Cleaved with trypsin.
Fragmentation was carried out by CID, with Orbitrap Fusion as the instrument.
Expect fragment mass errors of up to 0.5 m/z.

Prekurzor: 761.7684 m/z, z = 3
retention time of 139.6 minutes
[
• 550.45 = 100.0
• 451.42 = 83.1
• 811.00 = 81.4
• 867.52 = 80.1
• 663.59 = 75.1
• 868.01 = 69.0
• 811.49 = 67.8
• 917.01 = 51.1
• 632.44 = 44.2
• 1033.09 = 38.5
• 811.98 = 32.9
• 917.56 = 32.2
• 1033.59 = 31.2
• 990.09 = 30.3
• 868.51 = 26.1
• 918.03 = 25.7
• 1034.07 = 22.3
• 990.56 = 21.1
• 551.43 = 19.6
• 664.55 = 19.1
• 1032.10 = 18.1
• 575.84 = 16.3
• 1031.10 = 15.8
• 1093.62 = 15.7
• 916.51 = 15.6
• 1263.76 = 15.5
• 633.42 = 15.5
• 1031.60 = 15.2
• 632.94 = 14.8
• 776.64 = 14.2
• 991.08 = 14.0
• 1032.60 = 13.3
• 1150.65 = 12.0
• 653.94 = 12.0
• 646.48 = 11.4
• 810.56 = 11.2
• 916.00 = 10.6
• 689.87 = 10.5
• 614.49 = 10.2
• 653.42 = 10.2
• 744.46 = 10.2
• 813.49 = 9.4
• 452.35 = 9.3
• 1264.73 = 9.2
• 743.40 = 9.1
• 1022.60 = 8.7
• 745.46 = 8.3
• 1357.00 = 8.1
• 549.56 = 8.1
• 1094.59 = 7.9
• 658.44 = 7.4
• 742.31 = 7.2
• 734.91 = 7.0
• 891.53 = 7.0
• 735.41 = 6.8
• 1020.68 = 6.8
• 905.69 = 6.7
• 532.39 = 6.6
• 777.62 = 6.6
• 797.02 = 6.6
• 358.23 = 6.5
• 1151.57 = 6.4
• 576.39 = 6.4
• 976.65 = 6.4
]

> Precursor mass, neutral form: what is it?
M = (m/z − 1.00728) × 3 = 2282.283 Da.

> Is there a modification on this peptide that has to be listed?
Yes. Modification(s): an iTRAQ 8-plex tag on the N-terminus and an iTRAQ 8-plex tag on K15.

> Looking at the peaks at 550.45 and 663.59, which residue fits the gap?
A difference of 113.14 is observed; it matches leucine or isoleucine (L/I), residue mass 113.08.

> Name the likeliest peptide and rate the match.
(itraq8)-NLTEEMAGLDEIIVK(itraq8) (prob. 0.99)

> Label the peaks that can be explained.
451.42 = y1 | 550.45 = y2 | 663.59 = y3 | 776.64 = y4 | 905.69 = y5 | 1020.68 = y6 | 532.39 = b2 | 891.53 = b5 | 1022.60 = b6 | 1093.62 = b7 | 1150.65 = b8 | 575.84 = b8 2+ | 1263.76 = b9 | 632.44 = b9 2+ | 689.87 = b10 2+ | 811.00 = b12 2+ | 867.52 = b13 2+ | 917.01 = b14 2+ | 646.48 = y3-NH3 | 744.46 = b4-H2O | 452.35 = y1 iso1 | 551.43 = y2 iso1 | 664.55 = y3 iso1 | 777.62 = y4 iso1 | 1094.59 = b7 iso1 | 1151.57 = b8 iso1 | 1264.73 = b9 iso1